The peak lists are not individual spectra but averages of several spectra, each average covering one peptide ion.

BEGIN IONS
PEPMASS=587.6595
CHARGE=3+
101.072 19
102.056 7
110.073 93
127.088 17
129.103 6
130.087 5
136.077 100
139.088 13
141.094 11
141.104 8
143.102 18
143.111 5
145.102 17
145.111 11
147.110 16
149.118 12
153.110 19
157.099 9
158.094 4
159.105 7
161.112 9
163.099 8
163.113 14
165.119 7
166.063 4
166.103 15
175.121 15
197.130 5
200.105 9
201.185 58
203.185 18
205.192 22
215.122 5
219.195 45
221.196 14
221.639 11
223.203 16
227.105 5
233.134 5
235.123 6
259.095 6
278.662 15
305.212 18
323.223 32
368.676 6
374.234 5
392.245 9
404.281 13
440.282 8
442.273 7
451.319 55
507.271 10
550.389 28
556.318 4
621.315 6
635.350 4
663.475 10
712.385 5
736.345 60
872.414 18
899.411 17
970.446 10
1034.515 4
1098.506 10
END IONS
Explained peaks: 451.319 y1 +K[+304.2054], 550.389 y2 +V, 663.475 y3 +L, 392.245 b1 +[+304.2054]-S, 507.271 b2 +D, 621.315 b3 +N, 736.345 b4 +D, 899.411 b5 +Y, 970.446 b6 +A, 1098.506 b7 +Q, 101.072 Imm-Q, 136.077 Imm-Y, 305.212 cleaved tag
What it could be:
- [+304.2054]-SDNDYAQLVK[+304.2054] (99%)
PTMs: an iTRAQ 8-plex tag on the N-terminus and an iTRAQ 8-plex tag on K10 | Elemental formula: C63[13C]14H125N19[15N]2O25 | Calculated mass: 1759.9566 Da | Protein match: Xaa-Pro dipeptidase (pepQ, P21165) | Residues: 266-275

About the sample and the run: The sample under study is from Escherichia coli. Fragmentation type: HCD.